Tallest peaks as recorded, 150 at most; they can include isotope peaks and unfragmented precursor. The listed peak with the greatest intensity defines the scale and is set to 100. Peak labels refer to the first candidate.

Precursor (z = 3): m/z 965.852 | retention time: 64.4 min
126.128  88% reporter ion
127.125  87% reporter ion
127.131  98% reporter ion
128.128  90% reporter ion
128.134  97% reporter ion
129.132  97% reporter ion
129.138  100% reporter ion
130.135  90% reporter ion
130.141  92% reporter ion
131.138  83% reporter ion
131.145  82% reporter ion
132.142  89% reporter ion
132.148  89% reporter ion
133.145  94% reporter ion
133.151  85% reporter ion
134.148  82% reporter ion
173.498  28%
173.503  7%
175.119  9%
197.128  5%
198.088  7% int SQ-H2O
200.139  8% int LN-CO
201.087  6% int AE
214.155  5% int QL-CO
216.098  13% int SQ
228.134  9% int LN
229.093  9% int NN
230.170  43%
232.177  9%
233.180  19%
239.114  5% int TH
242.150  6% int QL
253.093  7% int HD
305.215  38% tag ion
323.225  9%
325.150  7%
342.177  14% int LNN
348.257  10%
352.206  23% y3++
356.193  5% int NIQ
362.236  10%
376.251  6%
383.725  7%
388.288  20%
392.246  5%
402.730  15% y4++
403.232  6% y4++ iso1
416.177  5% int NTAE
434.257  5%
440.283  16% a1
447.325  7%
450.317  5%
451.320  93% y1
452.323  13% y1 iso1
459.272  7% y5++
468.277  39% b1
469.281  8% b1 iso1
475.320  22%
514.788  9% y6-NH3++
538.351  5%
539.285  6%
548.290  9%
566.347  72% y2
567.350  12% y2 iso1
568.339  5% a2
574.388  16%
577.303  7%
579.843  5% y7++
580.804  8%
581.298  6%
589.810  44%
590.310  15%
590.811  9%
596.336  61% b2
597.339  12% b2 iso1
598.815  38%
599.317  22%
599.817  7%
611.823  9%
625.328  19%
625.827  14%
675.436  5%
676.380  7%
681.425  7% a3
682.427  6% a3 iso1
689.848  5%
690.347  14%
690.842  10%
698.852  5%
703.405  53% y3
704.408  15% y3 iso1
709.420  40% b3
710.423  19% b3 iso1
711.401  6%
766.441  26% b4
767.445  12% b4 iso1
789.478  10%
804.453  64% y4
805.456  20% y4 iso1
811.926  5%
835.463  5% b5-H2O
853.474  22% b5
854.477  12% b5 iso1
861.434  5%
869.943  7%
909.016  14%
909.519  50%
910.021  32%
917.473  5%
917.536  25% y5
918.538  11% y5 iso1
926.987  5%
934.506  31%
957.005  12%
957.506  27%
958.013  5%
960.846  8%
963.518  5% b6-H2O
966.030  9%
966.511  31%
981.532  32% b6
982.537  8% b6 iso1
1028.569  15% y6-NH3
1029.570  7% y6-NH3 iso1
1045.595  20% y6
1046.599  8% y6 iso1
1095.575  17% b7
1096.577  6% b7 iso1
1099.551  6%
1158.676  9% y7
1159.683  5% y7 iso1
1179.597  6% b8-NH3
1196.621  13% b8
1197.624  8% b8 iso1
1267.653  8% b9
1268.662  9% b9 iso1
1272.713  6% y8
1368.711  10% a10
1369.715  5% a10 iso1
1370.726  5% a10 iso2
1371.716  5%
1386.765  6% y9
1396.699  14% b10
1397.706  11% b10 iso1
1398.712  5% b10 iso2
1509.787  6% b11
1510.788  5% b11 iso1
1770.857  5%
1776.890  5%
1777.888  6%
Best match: [+304.2071]-YQLGSQNTAELNNIQITHDK[+304.2071]
Confidence in the match: near certain
Not ruled out: none found
Modified residues: a TMTpro tag on the N-terminus and a TMTpro tag on K20
Molecular formula: C113[13C]14H205N31[15N]4O41
Calculated mass: 2894.5383 Da
Intensity explained: 76%
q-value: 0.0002
Protein match: Similar to KIAA1128 protein (Predicted), isoform CRA_a (Ccser2, A6K9I4)
Location: 72-91
Organism: Rattus norvegicus

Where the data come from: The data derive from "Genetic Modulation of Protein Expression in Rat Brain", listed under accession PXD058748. Taxonomy: Rattus norvegicus. Recorded for this sample: material: whole brain. The protein sample was treated with trypsin for digestion. Acquisition details: instrument Orbitrap Fusion, fragmentation HCD.